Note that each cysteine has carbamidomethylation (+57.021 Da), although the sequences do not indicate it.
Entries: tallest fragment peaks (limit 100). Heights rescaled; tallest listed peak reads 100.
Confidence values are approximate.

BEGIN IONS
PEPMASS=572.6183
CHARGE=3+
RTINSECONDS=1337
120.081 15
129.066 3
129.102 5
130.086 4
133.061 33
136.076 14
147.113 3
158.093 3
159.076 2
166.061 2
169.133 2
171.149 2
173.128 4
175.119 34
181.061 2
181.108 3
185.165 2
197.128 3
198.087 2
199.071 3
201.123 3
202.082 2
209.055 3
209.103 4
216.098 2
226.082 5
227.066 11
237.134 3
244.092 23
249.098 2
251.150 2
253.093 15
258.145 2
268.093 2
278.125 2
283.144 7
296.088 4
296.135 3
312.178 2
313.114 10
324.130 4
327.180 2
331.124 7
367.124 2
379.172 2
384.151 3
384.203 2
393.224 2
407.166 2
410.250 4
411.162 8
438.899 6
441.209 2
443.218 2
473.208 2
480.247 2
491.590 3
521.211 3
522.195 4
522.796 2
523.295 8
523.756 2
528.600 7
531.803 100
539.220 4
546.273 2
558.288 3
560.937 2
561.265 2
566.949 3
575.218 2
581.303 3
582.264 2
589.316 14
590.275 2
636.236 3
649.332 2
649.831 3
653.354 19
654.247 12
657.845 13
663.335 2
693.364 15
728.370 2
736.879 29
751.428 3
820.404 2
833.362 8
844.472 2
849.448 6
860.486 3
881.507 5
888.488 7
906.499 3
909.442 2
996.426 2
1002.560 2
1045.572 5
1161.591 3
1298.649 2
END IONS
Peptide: DQSAHDPVGRPIMHR (0.99)
Modified residues: none
Formula: C71H114N26O22S
Calculated mass: 1714.8322 Da
Mass error: +0.5 ppm
Backbone bonds with an ion: 9 of 14
Protein: Xanthine dehydrogenase/oxidase (LOC115577014, A0A671YSL1)
Protein's organism: Sparus aurata
What each peak is: 531.803 [y9²⁺], 175.119 [y1], 736.879 [y13²⁺], 244.092 [b2], 653.354 [y5], 253.093 [int HD], 693.364 [y12²⁺], 589.316 [y10²⁺], 657.845 [y11²⁺], 654.247 [b6], 227.066 [b2-NH3], 313.114 [b3-H2O], 411.162 [int SAHD], 331.124 [b3], 849.448 [y7-NH3], 1045.572 [y9-NH3], 226.082 [b2-H2O], 522.195 [b5-NH3], 324.130 [int AHD], 209.103 [int AH], 539.220 [b5], 410.250 [int PVGR], 181.108 [int AH-CO], 521.211 [b5-H2O], 197.128 [int PV], 384.151 [b4-H2O], 296.135 [int SAH], 491.590 [y13³⁺], 158.093 [y1-NH3], 636.236 [b6-H2O], 443.218 [y3], 159.076 [int SA], 169.133 [int PV-CO], 728.370 [y13-NH3²⁺], 312.178 [y2], 278.125 [int SAH-H2O], 216.098 [a2], 649.332 [y11-NH3²⁺], 327.180 [y5²⁺]

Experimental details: The analysed material came from Sparus aurata. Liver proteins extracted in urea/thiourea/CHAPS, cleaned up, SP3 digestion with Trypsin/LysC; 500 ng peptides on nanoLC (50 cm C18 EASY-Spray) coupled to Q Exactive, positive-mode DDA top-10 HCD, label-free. Sample details: material: liver; trial: hypoxia; time: 48 h. Digestion protease: trypsin. Data acquired on Q Exactive.